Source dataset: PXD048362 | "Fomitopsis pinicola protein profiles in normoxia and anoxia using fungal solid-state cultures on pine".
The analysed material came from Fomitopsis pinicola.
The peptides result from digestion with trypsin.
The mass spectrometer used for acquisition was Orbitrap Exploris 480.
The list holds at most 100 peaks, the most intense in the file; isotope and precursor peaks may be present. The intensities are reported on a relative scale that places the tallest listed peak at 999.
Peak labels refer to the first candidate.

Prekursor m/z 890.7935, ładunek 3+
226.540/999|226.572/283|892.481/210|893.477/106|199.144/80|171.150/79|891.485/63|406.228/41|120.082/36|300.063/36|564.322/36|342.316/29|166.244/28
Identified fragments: 120.082 (F immonium), 171.150 (a2), 199.144 (b2), 406.228 (y4), 892.481 (y8)
Matches:
* VVEYSAAKEFADQLNIPFLETSAK [0.60]
* other [0.40]